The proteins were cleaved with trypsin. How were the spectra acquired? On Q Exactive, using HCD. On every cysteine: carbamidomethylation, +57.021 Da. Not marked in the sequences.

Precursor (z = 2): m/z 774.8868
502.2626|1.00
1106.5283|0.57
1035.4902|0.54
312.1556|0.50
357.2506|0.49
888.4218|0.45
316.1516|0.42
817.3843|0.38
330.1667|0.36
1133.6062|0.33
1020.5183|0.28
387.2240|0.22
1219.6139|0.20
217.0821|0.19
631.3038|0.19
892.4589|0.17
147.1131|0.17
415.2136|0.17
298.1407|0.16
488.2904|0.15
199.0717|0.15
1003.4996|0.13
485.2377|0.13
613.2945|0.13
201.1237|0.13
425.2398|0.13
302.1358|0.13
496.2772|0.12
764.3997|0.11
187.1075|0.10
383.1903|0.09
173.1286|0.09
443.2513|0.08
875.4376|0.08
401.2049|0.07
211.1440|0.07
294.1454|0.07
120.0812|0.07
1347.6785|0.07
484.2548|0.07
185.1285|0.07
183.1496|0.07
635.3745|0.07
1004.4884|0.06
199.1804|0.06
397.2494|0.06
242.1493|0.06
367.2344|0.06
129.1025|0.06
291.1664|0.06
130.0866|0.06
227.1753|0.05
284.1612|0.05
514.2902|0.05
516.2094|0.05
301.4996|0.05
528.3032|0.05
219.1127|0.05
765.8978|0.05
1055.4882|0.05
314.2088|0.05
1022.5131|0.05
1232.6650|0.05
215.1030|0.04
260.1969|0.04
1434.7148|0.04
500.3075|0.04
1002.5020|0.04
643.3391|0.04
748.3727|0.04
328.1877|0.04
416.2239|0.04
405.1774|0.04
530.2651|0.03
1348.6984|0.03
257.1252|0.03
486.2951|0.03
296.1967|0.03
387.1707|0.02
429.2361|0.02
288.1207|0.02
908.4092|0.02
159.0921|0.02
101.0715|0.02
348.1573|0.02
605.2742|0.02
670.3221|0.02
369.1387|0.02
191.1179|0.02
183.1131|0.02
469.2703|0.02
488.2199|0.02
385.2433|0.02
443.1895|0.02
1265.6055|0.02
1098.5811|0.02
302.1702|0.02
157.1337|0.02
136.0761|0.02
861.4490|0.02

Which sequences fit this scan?
ESIIAFAWEPNGSK, very strong

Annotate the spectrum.
502.2626 -> y5, 1106.5283 -> y10, 1035.4902 -> y9, 312.1556 -> b3-H2O, 888.4218 -> y8, 817.3843 -> y7, 330.1667 -> b3, 1219.6139 -> y11, 217.0821 -> b2, 631.3038 -> y6, 147.1131 -> y1, 199.0717 -> b2-H2O, 485.2377 -> y5-NH3, 613.2945 -> y6-H2O, 425.2398 -> b4-H2O, 496.2772 -> b5-H2O, 443.2513 -> b4, 120.0812 -> imm. F, 484.2548 -> y5-H2O, 185.1285 -> int. IA, 199.1804 -> int. II-CO, 129.1025 -> y1-H2O, 291.1664 -> y3, 130.0866 -> y1-NH3, 227.1753 -> int. II, 514.2902 -> b5, 219.1127 -> int. AF, 314.2088 -> int. SII, 486.2951 -> a5, 296.1967 -> int. SII-H2O, 159.0921 -> imm. W, 191.1179 -> int. AF-CO, 385.2433 -> int. SIIA, 302.1702 -> a3, 157.1337 -> int. IA-CO
Likely interfering peptide: LSDVLQQEFMPIK, charge 2, m/z 774.41; its peaks: 201.1237 -> b2, 260.1969 -> y2, 316.1516 -> b3, 357.2506 -> y3, 488.2904 -> y4, 528.3032 -> b5, 764.3997 -> y6, 892.4589 -> y7, 1020.5183 -> y8, 1133.6062 -> y9, 1232.6650 -> y10